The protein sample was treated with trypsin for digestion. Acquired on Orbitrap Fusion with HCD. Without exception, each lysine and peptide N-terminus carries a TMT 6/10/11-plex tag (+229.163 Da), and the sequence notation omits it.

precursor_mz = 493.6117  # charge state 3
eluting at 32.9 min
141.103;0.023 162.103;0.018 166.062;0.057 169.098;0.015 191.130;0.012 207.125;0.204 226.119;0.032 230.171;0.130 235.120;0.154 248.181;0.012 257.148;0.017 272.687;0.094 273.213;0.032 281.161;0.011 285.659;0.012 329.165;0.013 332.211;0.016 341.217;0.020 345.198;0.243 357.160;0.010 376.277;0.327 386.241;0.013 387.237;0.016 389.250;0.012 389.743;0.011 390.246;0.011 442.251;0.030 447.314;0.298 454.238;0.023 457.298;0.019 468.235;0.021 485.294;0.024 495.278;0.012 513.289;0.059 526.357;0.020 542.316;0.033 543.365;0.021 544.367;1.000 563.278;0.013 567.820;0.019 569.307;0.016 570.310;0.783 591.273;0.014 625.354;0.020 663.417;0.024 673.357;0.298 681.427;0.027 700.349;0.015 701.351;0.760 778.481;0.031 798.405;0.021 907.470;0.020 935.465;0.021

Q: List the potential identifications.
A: DPAGMPHPAK
Assignment confidence: very strong

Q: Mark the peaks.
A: 544.367 = y3+, 570.310 = b4+, 701.351 = b5+, 376.277 = y1+, 447.314 = y2+, 673.357 = a5+, 345.198 = b1+, 207.125 = internal PH-CO, 235.120 = internal PH, 230.171 = cleaved tag, 272.687 = y3++, 513.289 = b3+, 542.316 = a4+, 226.119 = internal PAG, 778.481 = y5+, 442.251 = b2+, 681.427 = y4+, 485.294 = a3+, 663.417 = y4-H2O+, 141.103 = internal PA-CO, 468.235 = b7++, 798.405 = b6+, 935.465 = b7+, 341.217 = y4++, 526.357 = y3-H2O+, 907.470 = a7+, 567.820 = y9++, 169.098 = internal PA, 591.273 = internal PAGMPH, 495.278 = b3-H2O+, 390.246 = y5++ isotope, 389.743 = y5++, 357.160 = internal PAGM

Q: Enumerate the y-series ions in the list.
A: y1, y2, y3, y4, y5 and y9.